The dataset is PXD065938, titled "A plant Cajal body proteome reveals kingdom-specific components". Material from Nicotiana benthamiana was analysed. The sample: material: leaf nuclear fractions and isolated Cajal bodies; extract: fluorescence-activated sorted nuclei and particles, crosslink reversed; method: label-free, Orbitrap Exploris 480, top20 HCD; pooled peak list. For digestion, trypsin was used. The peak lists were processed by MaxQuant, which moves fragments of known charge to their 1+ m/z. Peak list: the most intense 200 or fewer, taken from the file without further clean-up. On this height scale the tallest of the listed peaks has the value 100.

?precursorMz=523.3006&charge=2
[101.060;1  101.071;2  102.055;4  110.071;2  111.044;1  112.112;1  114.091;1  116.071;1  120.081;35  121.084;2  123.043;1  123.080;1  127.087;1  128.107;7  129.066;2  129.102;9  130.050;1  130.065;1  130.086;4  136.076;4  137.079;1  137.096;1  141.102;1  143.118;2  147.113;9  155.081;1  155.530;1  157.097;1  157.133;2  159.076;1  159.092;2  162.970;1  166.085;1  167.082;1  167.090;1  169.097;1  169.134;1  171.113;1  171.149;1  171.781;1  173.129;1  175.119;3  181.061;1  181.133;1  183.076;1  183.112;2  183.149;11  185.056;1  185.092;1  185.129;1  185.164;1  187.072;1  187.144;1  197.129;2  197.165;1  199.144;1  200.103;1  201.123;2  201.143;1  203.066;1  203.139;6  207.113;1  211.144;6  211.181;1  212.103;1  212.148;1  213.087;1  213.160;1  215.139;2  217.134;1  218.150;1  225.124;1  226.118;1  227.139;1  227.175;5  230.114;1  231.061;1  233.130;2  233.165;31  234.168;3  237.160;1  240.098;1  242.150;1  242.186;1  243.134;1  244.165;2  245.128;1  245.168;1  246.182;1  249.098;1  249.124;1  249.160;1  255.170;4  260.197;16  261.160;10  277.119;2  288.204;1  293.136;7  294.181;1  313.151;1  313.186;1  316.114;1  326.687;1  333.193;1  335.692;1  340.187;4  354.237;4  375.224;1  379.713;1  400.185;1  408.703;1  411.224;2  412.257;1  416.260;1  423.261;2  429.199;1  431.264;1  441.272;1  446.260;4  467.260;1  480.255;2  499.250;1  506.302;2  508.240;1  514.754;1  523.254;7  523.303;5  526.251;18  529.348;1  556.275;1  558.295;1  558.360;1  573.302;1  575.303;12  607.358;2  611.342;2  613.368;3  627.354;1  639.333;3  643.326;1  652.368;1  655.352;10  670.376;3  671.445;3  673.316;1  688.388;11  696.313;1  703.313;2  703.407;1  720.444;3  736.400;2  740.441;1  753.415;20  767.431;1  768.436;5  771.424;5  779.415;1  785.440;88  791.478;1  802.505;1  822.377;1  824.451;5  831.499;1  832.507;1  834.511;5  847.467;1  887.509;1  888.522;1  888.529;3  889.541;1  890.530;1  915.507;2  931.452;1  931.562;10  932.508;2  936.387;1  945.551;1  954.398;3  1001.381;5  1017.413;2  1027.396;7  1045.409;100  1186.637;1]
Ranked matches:
#1 IFPLEADLK: near certain, 99%
Bonds covered: 8 of 8
Annotated peaks: 102.055: imm E | 120.081: imm F | 121.084: imm F iso1 | 129.102: y1-H2O | 130.086: y1-NH3 | 147.113: y1 | 233.165: a2 | 234.168: a2 iso1 | 242.186: y2-H2O | 260.197: y2 | 261.160: b2 | 316.114: EAD internal | 335.692: y6-H2O^2+ | 340.187: PLE internal | 375.224: y3 | 411.224: PLEA internal | 429.199: LEAD internal | 446.260: y4 | 523.303: parent^2+ | 526.251: PLEAD internal | 575.303: y5 | 639.333: PLEADL internal | 670.376: y6-H2O | 688.388: y6 | 767.431: y7-H2O | 785.440: y7 | 932.508: y8